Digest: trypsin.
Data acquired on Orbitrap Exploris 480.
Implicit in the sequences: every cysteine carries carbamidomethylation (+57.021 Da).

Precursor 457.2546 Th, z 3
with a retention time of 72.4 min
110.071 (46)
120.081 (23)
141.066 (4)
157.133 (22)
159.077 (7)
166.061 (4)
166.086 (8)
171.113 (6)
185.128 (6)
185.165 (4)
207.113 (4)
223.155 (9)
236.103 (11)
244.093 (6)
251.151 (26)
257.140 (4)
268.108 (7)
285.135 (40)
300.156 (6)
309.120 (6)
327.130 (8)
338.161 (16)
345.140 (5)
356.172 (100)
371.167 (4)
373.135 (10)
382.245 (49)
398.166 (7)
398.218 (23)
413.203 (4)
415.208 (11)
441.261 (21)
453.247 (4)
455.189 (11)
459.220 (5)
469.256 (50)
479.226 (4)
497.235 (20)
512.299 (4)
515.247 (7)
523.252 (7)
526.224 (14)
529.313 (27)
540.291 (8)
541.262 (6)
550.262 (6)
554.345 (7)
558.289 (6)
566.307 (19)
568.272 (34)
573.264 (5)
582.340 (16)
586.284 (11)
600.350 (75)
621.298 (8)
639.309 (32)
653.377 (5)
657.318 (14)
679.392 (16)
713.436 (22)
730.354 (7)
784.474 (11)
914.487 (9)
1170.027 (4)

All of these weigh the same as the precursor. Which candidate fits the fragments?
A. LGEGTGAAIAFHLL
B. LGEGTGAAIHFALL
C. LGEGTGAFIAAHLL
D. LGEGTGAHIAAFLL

A

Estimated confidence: 99%
Ions assigned:
* 356.172 = int AFH
* 600.350 = y5
* 469.256 = int IAFH
* 382.245 = y3
* 110.071 = Imm-H
* 568.272 = b7-18
* 639.309 = b8-18
* 529.313 = y4
* 398.218 = int FHL
* 120.081 = Imm-F
* 713.436 = y6
* 497.235 = b6-18
* 657.318 = b8
* 586.284 = b7
* 784.474 = y7
* 515.247 = b6
* 171.113 = b2
* 300.156 = b3
* 244.093 = int GEG
* 558.289 = a7
* 345.140 = int GEGT